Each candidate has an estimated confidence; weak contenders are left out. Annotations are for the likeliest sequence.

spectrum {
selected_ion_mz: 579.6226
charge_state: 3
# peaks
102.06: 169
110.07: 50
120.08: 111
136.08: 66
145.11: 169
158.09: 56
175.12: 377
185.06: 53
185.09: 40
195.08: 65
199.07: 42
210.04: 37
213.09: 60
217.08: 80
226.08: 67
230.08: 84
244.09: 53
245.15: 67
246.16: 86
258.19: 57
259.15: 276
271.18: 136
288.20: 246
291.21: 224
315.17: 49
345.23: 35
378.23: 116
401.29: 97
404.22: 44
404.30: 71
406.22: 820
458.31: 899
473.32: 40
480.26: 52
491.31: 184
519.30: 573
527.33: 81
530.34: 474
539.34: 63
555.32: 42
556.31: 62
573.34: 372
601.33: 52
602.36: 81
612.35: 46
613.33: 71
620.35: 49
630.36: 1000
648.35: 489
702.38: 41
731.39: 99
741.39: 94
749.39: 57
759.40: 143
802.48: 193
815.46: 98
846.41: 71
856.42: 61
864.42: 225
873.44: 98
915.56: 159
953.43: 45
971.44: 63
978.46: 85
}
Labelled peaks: 175.12 is y1 +R, 288.20 is y2 +L, 401.29 is y3 +I, 458.31 is y4 +G, 573.34 is y5 +N[Deamidated], 630.36 is y6 +G, 759.40 is y7 +E, 873.44 is y8 +N, 259.15 is b1 +[iTRAQ4plex]-N, 406.22 is b2 +F, 519.30 is b3 +I, 648.35 is b4 +E, 749.39 is b5 +T, 864.42 is b6 +D, 978.46 is b7 +N, 158.09 is y1-NH3, 271.18 is y2-NH3, 556.31 is y5-NH3, 613.33 is y6-NH3, 741.39 is y7-H2O, 856.42 is y8-NH3, 971.44 is y9-NH3, 731.39 is b5-H2O, 846.41 is b6-H2O, 378.23 is a2, 491.31 is a3, 620.35 is a4, 199.07 is int TD-H2O, 217.08 is int TD, 226.08 is int NE-H2O, 230.08 is int DN, 244.09 is int NE, 102.06 is immonium E, 120.08 is immonium F, 145.11 is tag ion
Best candidate: [iTRAQ4plex]-NFIETDNEGN[Deamidated]GILR
Confidence: confident
Molecular formula: C71[13C]3H117N20[15N]O27; Calculated mass: 1735.8499 Da; Precursor error: -2.2 ppm; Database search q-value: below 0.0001; Protein: EF-hand calcium-binding domain-containing protein 6 (Efcab6, Q6P1E8); Protein positions: 877-890; Organism: Mus musculus; Order not fixed by the main ion series: none

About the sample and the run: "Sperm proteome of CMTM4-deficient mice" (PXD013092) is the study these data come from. The specimen is from Mus musculus. The sample: material: sperm; itraq mix: Cmtm4 knockout and wild type. Cleavage enzyme: trypsin. Recorded on Q Exactive.